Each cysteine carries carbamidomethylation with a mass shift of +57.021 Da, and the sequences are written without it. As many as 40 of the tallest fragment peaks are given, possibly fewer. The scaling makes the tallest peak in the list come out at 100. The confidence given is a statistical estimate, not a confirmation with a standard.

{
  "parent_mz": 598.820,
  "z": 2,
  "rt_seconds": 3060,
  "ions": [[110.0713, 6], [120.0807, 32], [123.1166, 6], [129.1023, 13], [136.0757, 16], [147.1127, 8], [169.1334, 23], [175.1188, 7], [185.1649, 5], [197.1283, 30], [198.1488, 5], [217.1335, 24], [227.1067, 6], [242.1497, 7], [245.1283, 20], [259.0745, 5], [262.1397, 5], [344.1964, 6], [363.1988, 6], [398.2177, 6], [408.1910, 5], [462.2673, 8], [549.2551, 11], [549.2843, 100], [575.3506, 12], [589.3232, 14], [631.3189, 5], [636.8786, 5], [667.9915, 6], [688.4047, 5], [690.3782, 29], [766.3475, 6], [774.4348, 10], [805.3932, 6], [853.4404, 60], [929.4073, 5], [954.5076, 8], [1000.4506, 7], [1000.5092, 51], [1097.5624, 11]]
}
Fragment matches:
ion	m/z
y1	175.1188
y3	363.1988
y4	462.2673
y5	575.3506
y6	690.3782
y7	853.4404
y8	1000.5092
y9	1097.5624
y9(2+)	549.2843
b2	197.1283
b3	344.1964
a2	169.1334
internal PF-CO	217.1335
internal PF	245.1283
internal PFY	408.1910
immonium F	120.0807
immonium Y	136.0757
Interpretation: VPFYDLVSTR [confident]
Cleavages seen: 8 of 9
Protein match: Cytohesin-4 (CYTH4, Q9UIA0)
Location: 377-386
Observed mass: 1195.625 Da

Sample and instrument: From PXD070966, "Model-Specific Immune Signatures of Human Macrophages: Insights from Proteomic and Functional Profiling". Organism(s): Homo sapiens. Conditions of this sample: material: PBMC-derived macrophages; treatment: IFN-gamma; dose: 10 ng/mL; time: 48 h; medium: RPMI-1640 with 5% human serum and M-CSF. The digesting enzyme was trypsin. MS2 spectra: HCD, acquired on Orbitrap Exploris 480.